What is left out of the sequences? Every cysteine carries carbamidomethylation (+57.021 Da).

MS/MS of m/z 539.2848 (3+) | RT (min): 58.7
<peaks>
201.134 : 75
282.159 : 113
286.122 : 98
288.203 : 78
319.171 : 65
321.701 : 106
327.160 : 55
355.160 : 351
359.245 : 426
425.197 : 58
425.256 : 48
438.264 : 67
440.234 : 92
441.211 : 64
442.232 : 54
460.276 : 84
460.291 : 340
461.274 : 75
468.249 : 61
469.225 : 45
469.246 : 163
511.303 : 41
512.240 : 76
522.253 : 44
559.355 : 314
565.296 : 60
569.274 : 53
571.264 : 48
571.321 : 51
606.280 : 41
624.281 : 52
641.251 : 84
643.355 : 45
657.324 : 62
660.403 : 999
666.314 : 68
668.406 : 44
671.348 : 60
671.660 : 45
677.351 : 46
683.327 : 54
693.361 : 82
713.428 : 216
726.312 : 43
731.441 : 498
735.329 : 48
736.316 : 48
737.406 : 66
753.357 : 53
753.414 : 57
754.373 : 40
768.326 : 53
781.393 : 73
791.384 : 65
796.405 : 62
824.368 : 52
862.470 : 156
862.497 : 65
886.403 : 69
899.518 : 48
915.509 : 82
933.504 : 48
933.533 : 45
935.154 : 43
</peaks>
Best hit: NTPQEIAMATVTALR
Reliability: very strong, 99%
Other possibilities: none
Modified residues: none
Elemental formula: C68H118N20O23S
Monoisotopic mass: 1614.8399 Da
Error: -4.6 ppm
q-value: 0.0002
Ions assigned: {"y(2)": 288.20, "y(3)": 359.25, "y(4)": 460.29, "y(5)": 559.36, "y(6)": 660.40, "y(7)": 731.44, "y(8)": 862.47, "y(9)": 933.50, "b(4)": 441.21, "b(6)": 683.33, "b(7)": 754.37, "y(6)-H2O++": 321.70, "y(7)-H2O": 713.43, "y(9)-H2O": 915.51, "y(12)-H2O++": 643.36, "b(6)-NH3": 666.31, "int(PQE)": 355.16, "int(QEIA)": 442.23, "int(PQEI)": 468.25}

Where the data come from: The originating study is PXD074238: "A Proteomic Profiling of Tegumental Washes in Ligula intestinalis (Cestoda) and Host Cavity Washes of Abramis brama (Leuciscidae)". The sample: extract: PBS wash with protease inhibitors. Digestion: trypsin. Instrument used: timsTOF Pro.